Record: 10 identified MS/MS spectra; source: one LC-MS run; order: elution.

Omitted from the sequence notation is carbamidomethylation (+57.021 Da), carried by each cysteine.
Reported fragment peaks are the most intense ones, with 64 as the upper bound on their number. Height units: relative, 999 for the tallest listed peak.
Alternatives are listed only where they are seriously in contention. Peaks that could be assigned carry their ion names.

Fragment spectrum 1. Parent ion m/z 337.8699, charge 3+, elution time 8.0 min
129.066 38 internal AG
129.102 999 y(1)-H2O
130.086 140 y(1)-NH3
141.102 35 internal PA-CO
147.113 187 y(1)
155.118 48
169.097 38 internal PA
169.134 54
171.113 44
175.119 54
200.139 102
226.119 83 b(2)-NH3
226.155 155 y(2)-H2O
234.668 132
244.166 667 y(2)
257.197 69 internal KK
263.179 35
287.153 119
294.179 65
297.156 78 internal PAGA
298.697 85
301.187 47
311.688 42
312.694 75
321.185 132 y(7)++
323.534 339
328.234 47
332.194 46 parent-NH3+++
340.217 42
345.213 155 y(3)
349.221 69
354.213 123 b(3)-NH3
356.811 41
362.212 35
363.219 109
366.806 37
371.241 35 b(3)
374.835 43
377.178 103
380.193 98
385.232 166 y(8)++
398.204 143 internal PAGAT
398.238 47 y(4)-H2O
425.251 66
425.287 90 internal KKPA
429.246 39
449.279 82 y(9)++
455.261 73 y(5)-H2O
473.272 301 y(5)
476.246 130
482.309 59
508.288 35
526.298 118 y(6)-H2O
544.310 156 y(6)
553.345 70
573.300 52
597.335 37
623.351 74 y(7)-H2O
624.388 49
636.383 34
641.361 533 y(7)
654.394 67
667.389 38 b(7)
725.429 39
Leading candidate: (+43.01)-AKKPAGATPK
Match confidence: 99%
Precursor neutral mass: 1010.588 Da

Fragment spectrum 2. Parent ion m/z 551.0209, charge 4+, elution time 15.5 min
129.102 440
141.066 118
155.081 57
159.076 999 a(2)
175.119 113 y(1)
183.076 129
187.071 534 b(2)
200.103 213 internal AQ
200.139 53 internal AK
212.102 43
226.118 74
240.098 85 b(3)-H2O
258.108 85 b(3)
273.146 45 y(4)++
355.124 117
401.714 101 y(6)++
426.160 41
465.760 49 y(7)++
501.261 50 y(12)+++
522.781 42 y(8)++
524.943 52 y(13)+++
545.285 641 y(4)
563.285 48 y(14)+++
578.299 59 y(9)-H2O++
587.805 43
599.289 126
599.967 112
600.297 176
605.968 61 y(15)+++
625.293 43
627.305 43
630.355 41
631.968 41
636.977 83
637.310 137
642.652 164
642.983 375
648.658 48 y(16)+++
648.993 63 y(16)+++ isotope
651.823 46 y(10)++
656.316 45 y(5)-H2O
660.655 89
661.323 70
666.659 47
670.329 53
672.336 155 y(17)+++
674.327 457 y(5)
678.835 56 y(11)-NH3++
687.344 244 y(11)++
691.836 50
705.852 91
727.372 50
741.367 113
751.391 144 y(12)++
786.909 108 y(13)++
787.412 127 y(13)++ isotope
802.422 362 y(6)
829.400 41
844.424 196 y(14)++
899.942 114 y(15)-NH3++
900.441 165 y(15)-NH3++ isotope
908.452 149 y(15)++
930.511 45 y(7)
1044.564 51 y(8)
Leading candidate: DAAQQDAKAEENKKEPLCR
Match confidence: 99%
Precursor neutral mass: 2200.054 Da

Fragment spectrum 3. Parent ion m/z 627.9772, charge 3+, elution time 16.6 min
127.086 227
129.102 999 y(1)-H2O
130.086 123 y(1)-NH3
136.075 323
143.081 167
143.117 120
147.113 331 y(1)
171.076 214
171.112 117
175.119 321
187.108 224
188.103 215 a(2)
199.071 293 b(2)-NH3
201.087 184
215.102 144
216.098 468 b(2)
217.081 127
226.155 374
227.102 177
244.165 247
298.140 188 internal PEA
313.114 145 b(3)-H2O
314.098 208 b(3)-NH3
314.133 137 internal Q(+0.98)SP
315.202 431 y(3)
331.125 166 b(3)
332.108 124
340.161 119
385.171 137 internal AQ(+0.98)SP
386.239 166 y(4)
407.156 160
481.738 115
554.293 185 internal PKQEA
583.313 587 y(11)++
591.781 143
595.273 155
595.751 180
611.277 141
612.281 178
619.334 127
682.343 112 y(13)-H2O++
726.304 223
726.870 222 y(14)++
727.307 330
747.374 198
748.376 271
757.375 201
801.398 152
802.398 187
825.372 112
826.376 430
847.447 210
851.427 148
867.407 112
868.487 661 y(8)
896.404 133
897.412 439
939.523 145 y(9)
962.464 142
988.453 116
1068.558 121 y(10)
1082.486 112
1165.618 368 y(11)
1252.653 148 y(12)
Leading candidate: NTDVAQ(+0.98)SPEAPKQEAPAK
Match confidence: 95%
Precursor neutral mass: 1880.910 Da

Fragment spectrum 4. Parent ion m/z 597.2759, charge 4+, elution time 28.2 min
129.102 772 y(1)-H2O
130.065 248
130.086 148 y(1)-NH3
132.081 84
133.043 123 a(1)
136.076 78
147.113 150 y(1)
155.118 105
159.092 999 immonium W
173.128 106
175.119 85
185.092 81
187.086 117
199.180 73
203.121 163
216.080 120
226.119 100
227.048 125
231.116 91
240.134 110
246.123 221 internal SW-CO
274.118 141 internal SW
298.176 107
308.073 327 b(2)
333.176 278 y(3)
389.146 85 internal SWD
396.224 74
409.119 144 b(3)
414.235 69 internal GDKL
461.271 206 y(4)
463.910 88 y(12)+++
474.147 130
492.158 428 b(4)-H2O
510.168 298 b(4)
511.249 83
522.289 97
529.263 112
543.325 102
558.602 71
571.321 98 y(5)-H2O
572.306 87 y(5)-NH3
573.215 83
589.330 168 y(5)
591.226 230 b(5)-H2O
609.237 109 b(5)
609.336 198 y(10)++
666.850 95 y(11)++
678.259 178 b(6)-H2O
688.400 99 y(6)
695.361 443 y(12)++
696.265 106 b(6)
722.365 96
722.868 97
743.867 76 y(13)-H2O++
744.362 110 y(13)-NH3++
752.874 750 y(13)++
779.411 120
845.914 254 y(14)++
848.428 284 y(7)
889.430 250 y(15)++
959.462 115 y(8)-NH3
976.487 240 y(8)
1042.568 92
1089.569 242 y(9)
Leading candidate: CM(+15.99)TTVSWDGDKLQCVQKGEK
Match confidence: 99%
Precursor neutral mass: 2385.074 Da

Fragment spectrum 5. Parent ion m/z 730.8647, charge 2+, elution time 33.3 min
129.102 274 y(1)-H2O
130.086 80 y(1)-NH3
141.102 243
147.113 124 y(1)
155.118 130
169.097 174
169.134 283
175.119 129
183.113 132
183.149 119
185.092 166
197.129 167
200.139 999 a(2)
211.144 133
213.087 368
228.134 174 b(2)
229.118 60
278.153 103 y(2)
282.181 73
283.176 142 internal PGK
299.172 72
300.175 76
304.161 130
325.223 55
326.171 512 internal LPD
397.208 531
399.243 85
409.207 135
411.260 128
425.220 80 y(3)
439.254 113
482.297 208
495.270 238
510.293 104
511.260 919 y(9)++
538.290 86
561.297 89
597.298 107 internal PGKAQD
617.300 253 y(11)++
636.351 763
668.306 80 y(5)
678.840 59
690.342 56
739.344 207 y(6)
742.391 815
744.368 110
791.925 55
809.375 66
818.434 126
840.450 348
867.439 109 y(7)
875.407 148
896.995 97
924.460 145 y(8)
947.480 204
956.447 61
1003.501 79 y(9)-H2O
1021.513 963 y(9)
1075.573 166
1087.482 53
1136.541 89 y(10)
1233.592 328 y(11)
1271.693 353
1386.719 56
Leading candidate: NLPDPGKAQDFMK
Match confidence: 99%
Precursor neutral mass: 1459.715 Da
Probably co-isolated: APLDIPVPDPVKEKEKEER, 3+, precursor 730.40. Ions: 169.097 b(2), 175.119 y(1), 282.181 b(3), 304.161 y(2), 397.208 b(4), 510.293 b(5), 561.297 y(4), 690.342 y(5), 818.434 y(6), 947.480 y(7), 1075.573 y(8), 1271.693 y(10), 1386.719 y(11)

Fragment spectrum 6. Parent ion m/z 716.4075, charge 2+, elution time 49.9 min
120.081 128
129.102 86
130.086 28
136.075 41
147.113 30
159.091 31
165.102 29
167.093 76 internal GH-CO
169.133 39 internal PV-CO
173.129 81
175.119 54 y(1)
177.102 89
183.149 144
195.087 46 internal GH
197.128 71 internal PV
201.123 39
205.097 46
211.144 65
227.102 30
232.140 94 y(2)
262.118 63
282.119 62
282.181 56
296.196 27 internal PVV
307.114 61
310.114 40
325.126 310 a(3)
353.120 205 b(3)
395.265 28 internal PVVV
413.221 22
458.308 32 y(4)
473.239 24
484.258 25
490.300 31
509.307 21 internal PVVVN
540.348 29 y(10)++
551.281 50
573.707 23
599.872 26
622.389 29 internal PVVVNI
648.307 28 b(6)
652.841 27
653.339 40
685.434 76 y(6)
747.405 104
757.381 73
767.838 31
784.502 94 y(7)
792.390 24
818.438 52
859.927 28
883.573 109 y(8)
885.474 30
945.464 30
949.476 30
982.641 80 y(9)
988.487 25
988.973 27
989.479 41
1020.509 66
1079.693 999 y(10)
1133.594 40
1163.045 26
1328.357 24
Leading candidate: (+43.01)-DGHPVVVNILIGR
Match confidence: 99%
Precursor neutral mass: 1430.800 Da

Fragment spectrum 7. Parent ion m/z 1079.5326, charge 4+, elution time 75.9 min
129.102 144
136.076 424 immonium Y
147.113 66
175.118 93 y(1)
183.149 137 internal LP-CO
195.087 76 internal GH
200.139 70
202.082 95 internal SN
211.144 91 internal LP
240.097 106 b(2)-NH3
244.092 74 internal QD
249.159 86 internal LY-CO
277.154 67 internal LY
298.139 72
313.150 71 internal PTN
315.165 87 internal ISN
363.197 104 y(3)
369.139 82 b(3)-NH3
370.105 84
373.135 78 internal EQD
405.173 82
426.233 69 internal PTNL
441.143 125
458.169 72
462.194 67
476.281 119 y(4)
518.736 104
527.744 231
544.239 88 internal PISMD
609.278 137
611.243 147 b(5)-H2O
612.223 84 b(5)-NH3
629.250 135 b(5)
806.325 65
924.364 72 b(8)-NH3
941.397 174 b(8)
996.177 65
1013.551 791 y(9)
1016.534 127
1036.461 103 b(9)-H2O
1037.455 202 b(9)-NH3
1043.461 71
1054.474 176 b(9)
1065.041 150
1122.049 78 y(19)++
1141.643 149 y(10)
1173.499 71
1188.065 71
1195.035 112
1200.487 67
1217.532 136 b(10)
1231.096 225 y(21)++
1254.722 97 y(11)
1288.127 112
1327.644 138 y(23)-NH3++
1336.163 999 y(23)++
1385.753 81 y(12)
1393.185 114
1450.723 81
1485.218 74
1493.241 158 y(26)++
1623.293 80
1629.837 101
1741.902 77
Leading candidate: QQEQDPTNLYISNLPISMDEQELENMLKPFGHVISTR
Match confidence: 90%
Precursor neutral mass: 4314.101 Da

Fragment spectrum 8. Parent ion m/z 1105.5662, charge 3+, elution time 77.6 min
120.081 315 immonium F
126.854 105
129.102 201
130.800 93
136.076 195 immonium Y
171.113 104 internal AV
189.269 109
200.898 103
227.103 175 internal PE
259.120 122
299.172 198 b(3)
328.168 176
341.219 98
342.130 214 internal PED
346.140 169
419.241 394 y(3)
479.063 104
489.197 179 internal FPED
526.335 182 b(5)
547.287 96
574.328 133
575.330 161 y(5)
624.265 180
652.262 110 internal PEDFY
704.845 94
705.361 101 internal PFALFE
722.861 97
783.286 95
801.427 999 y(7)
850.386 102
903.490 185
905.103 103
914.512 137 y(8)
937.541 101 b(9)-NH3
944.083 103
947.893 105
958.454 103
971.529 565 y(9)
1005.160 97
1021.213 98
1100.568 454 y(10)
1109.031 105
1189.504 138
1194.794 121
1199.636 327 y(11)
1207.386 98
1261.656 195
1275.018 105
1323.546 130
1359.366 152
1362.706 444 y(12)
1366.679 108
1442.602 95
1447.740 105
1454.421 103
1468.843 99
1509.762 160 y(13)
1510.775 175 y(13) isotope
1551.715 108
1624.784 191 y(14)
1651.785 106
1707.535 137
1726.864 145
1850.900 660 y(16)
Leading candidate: QAVKVPFALFESFPEDFYVEGLPEGVPFR
Match confidence: 90%
Precursor neutral mass: 3313.677 Da

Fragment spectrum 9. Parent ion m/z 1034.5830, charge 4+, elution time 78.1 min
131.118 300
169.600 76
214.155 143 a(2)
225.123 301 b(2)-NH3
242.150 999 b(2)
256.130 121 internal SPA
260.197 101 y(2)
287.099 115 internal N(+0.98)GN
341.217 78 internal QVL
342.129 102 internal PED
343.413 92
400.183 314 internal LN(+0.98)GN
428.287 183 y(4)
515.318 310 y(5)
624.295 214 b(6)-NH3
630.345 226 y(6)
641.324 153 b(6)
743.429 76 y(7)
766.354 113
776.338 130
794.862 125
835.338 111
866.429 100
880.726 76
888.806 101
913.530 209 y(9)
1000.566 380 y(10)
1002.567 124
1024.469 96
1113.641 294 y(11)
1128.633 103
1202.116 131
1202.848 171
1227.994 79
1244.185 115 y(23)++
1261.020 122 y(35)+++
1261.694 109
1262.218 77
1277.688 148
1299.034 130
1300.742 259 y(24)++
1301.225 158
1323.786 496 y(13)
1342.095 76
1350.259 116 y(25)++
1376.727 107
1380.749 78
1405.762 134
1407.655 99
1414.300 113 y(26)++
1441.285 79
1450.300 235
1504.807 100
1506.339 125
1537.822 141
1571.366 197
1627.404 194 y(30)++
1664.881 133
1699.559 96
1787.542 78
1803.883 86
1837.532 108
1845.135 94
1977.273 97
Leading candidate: LQLN(+0.98)GNLQLELAQVLAQERPKLPEDPLLSGLLDSPALK
Match confidence: 90%
Close rivals: LQLNGN(+0.98)LQLELAQVLAQERPKLPEDPLLSGLLDSPALK (10%)
Same sequence; the site is what is uncertain.
Precursor neutral mass: 4134.303 Da

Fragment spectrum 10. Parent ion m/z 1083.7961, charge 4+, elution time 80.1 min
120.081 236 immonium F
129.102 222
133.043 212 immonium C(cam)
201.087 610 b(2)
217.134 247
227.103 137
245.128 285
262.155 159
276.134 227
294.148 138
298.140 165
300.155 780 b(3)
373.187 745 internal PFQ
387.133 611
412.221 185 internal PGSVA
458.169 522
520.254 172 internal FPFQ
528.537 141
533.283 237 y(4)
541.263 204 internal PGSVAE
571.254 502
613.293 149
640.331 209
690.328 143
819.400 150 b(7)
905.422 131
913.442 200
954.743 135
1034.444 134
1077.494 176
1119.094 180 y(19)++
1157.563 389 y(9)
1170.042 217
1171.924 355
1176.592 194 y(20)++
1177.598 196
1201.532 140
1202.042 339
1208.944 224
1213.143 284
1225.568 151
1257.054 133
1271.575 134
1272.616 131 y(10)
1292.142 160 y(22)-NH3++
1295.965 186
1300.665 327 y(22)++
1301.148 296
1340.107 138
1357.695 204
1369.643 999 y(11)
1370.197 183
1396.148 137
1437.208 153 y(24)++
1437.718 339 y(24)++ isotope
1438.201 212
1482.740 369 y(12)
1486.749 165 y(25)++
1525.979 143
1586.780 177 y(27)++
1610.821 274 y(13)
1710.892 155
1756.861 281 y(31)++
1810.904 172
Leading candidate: EAVFPFQPGSVAEVCITFDQANLTVKLPDGYEFKFPNR selected as M+1
Match confidence: 90%
Precursor neutral mass: 4331.155 Da (M+1 peak)

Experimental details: The sample originates from Homo sapiens. Experimental condition: clinical group: histologically normal; time: fetal; material: testis; extract: basic reversed-phase peptide fractionation; method: basic reversed-phase fractionation, LTQ Orbitrap Elite; fraction: 01. Enzyme: trypsin. Fragmentation type: HCD.